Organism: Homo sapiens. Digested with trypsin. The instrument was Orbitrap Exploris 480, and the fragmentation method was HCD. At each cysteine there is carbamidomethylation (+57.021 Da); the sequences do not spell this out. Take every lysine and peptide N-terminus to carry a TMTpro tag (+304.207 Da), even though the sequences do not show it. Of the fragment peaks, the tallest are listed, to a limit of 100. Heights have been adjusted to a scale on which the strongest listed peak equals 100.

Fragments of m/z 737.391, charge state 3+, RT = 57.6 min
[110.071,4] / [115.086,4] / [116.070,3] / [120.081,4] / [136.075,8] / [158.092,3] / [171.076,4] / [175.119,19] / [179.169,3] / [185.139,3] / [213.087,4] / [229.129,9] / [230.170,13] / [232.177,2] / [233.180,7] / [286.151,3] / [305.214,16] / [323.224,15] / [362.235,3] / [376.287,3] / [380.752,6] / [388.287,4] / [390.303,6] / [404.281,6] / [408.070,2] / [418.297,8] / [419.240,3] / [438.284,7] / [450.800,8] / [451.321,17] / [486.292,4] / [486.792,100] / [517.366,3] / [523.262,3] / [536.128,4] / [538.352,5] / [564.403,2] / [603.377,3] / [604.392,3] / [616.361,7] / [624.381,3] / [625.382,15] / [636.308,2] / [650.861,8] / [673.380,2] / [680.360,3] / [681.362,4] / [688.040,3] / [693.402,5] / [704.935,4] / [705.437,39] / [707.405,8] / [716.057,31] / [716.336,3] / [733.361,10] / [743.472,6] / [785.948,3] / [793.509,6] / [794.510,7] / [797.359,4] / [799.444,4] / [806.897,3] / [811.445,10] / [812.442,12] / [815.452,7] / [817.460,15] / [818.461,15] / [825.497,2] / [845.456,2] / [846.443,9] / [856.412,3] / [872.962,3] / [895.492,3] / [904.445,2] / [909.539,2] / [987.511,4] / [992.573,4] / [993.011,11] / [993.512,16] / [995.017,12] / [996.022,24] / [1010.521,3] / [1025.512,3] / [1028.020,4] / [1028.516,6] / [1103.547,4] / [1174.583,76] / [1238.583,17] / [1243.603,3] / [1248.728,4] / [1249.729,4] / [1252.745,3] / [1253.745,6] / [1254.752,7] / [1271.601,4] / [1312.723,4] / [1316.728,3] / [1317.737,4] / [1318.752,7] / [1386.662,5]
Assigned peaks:
y_1 +R: 175.119
y_6: 797.359
y_10: 1238.583
b_1 +V: 404.281
b_2 +L: 517.366
b_3 +S: 604.392
b_4++ +R: 380.752
b_6++ +PN(deam): 486.792
b_9++ +AQE: 650.861
b_10++ +L: 707.405
b_12++ +PS: 799.444
b_13++ +M(ox): 872.962
y_1-NH3: 158.092
y_2-NH3: 286.151
y_5-CH4SO: 636.308
y_6-CH4SO: 733.361
y_7-CH4SO: 846.443
y_9-CH4SO: 1103.547
y_10-CH4SO: 1174.583
y_12-CH4SO: 1386.662
b_4-NH3: 743.472
a_1: 376.287
parent-CH4SO+++: 716.057
Imm-Y: 136.075
cleaved tag: 305.214
Possible sequences:
#1 VLSRPN(deam)AQELPSM(ox)YQR, very likely
PTMs: deamidation on N6 and oxidation on M13
Elemental formula: C89[13C]7H157N25[15N]2O30S
Monoisotopic mass: 2209.1486 Da
Bond coverage: 10 of 15
Order not fixed by the main ion series: P5-N6, A7-E9, P11-S12, Y14-Q15